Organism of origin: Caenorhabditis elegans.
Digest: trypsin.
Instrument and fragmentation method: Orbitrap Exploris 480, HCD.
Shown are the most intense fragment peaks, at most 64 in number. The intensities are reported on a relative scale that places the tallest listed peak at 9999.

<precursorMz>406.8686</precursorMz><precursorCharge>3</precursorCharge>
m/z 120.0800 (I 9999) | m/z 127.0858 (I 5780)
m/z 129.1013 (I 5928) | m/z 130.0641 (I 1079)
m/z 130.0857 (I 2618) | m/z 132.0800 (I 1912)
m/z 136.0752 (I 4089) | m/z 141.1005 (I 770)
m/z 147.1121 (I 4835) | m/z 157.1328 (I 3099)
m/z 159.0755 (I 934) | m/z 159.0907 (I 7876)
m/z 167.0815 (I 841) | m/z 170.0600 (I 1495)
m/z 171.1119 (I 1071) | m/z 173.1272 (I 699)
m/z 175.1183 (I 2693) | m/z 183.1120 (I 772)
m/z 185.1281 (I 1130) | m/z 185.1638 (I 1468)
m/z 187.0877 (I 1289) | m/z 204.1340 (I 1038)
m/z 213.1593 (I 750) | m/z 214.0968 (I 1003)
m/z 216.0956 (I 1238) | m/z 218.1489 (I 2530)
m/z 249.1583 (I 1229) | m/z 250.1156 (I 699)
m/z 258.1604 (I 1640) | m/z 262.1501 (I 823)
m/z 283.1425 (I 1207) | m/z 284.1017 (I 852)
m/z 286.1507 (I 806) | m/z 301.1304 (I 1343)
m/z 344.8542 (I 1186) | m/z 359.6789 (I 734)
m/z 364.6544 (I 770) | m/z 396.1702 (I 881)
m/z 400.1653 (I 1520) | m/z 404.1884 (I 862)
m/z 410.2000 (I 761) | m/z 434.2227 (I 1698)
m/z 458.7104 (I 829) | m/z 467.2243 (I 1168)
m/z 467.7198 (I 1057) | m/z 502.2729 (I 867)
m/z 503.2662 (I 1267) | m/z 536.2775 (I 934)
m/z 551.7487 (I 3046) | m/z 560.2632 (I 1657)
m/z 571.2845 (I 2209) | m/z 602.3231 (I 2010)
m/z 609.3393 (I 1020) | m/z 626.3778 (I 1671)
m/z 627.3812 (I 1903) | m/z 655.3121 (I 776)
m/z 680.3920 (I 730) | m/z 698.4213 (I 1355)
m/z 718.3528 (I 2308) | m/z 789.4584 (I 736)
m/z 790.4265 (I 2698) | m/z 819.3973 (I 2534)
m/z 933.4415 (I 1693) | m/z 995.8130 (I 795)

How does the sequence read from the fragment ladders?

Precursor (3+) at m/z 406.8686: neutral mass 1217.584 Da.

Reading from the C-terminal end, the y series starts at water plus a proton (19.018):
y1 147.1121: +128.0943 = K
y2 218.1489: +71.0368 = A
y4 434.2227: +216.0738 = perhaps D + T, or E + S (order unknown)
y5 571.2845: +137.0618 = H
y6 718.3528: +147.0683 = F
y7 819.3973: +101.0445 = T
y8 933.4415: +114.0442 = N
MH+ - last y ion: 285.15 = perhaps E + R, or V + W (order unknown)

Putting the steps together: (285.15 Da)NTFH(216.0738 Da)AK. This is not a full sequence.

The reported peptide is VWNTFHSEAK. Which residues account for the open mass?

Gap 285.15 -> VW (285.148)
Gap 216.0738 -> SE (216.075)
Whole peptide: calculated 1217.583 Da, measured 1217.584.

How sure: confident, 99%
Fragment matches: 147.1121 [y1 +K] | 218.1489 [y2 +A] | 434.2227 [y4 +SE] | 571.2845 [y5 +H] | 718.3528 [y6 +F] | 359.6789 [y6 2+] | 819.3973 [y7 +T] | 410.2000 [y7 2+] | 933.4415 [y8 +N] | 467.2243 [y8 2+] | 560.2632 [y9 2+ +W] | 286.1507 [b2 +VW] | 129.1013 [y1-H2O] | 130.0857 [y1-NH3] | 458.7104 [y8-NH3 2+] | 551.7487 [y9-NH3 2+] | 258.1604 [a2] | 216.0956 [internal NT] | 301.1304 [internal WN] | 120.0800 [immonium F] | 159.0907 [immonium W]